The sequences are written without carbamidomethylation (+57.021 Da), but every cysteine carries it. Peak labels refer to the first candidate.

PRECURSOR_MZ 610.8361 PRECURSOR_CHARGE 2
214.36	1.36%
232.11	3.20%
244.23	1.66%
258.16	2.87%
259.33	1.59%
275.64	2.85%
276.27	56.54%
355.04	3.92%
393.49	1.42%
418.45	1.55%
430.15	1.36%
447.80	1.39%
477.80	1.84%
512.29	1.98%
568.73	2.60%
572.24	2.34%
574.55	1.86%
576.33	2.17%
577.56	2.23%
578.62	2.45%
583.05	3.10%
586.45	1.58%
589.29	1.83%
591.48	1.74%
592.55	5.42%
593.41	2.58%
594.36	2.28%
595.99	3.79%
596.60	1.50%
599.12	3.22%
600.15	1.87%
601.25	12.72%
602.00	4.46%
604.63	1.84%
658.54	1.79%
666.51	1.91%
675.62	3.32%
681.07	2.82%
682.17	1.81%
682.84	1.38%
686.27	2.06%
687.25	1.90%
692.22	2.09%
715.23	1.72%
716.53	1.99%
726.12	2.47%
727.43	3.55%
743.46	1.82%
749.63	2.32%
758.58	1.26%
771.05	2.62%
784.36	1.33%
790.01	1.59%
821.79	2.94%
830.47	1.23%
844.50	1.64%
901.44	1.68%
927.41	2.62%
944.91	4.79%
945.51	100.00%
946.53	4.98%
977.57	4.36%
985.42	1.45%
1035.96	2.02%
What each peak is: 276.27 [y2], 977.57 [y9], 945.51 [b9], 258.16 [y2-18], 927.41 [b9-18], 602.00 [parent-18(2+)], 946.53 [b9 iso1]
ID: SRATLTLSDTR
Probability: 99%
Modified residues: none; Calculated mass: 1219.6521 Da; Mass error: +4.6 ppm; Bonds covered: 2 of 10; Source protein: Lipoprotein (lp_2934, F9US19); Protein's organism: Lactiplantibacillus plantarum

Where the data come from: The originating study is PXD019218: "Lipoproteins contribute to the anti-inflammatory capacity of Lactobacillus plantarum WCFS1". The sample is from Lactiplantibacillus plantarum WCFS1. Lactobacillus plantarum WCFS1 wild type and its lgt (prolipoprotein diacylglyceryl transferase) deletion mutant were compared by proteomics of culture supernatant proteins. The aim was to see how loss of lipoprotein acylation changes the secreted proteins, including release of lipoproteins. The digest was prepared with trypsin. Acquisition details: instrument LTQ Orbitrap, fragmentation CID. Fragment masses are of low resolution, good to about 0.5 m/z.